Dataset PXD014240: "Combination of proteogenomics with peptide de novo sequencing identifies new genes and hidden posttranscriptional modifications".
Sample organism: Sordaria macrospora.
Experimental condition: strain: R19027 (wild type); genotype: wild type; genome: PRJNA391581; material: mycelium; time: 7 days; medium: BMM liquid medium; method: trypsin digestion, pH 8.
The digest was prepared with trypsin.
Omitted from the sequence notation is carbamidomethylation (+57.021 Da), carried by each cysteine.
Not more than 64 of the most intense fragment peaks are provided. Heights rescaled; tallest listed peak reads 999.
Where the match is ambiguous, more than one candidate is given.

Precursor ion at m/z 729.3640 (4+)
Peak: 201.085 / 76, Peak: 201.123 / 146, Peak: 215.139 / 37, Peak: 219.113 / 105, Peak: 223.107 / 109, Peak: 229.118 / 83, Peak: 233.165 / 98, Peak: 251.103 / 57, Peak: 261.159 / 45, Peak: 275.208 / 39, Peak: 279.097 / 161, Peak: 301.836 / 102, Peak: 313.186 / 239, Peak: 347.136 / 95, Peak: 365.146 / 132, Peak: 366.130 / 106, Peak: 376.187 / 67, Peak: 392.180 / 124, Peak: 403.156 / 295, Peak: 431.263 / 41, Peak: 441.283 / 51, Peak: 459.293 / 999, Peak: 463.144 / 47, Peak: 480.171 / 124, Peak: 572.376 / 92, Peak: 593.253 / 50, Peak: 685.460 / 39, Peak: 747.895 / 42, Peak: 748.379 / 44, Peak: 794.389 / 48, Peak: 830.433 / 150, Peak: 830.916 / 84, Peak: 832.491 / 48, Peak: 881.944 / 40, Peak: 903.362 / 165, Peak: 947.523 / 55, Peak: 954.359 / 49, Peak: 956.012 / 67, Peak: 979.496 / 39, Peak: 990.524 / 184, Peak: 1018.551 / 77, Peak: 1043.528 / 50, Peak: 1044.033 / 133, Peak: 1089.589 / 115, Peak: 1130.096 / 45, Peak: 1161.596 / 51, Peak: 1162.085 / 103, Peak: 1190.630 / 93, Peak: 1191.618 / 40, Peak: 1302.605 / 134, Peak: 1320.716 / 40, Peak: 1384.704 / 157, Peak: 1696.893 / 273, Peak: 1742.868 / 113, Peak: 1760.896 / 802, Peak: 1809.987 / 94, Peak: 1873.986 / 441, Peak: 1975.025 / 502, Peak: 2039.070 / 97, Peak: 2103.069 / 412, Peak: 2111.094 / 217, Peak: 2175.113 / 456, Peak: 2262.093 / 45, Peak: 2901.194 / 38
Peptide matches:
1. NSYDLFAETLTFQGHTAADM[Oxidation]LLPSKK: 99%
Mods: oxidation on M20
Elemental formula: C130H200N32O42S
Theoretical neutral mass: 2913.4219 Da
Error: +1.7 ppm
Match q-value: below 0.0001
Protein's organism: Sordaria macrospora
Order not shown by the fragments: N1-Y3, A7-E8, F12-Q13, G14-H15, P23-S24
Fragment matches: y2 +KK = 275.208, y4 +PS = 459.293, y5 +L = 572.376, y6 +L = 685.460, y7 +M[Oxidation] = 832.491, y8 +D = 947.523, y9 +A = 1018.551, y10 +A = 1089.589, y11 +T = 1190.630, y13 +GH = 1384.704, y15^2+ +FQ = 830.433, y16 +T = 1760.896, y17 +L = 1873.986, y18 +T = 1975.025, y20 +AE = 2175.113, y21^2+ +F = 1161.596, b3 +NSY = 365.146, b4 +D = 480.171, b5 +L = 593.253, y4-H2O = 441.283, y14-H2O^2+ = 747.895, y14-NH3^2+ = 748.379, y16-CH4SO = 1696.893, y16-H2O = 1742.868, y17-CH4SO = 1809.987, y18-NH3^2+ = 979.496, y19-H2O^2+ = 1043.528, y19-NH3^2+ = 1044.033, b3-H2O = 347.136, b4-NH3 = 463.144, internal AE = 201.085, internal DL-CO = 201.123, internal TL = 215.139, internal FA = 219.113, internal SY-CO = 223.107, internal DL = 229.118, internal LF-CO = 233.165, internal SY = 251.103, internal LF = 261.159, internal YD = 279.097, internal PSK = 313.186, internal SYD = 366.130, internal DLF = 376.187, internal YDL = 392.180